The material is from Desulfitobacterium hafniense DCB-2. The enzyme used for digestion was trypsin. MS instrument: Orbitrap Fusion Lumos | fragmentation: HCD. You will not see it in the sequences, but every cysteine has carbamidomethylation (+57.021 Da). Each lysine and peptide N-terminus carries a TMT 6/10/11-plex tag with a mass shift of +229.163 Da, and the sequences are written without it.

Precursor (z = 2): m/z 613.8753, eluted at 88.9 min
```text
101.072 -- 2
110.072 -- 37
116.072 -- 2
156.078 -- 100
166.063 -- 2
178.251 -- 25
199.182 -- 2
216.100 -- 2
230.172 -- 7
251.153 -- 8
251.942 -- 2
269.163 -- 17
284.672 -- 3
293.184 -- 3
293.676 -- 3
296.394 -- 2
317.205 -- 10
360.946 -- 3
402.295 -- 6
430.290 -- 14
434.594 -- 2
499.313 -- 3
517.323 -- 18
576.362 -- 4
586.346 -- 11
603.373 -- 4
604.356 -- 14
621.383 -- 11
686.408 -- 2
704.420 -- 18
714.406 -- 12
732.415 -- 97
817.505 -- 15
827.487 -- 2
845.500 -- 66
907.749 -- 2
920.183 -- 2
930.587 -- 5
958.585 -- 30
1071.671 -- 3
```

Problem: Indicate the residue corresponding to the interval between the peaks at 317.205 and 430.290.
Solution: The peaks are 113.085 apart, matching leucine or isoleucine (L/I) with residue mass 113.084.

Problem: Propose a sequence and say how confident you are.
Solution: SLSSQLLLH
Assignment confidence: very high
Next best: none in contention

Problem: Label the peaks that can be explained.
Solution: 101.07 immonium Q, 110.07 immonium H, 156.08 y1, 216.10 int(SQ), 230.17 tag ion, 251.15 y2-H2O, 269.16 y2, 317.21 b1, 402.30 a2, 430.29 b2, 499.31 b3-H2O, 517.32 b3, 576.36 a4, 586.35 b4-H2O, 604.36 b4, 704.42 a5, 714.41 b5-H2O, 732.42 b5, 817.51 a6, 827.49 b6-H2O, 845.50 b6, 930.59 a7, 958.59 b7, 1071.67 b8

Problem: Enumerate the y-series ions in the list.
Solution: y1 and y2.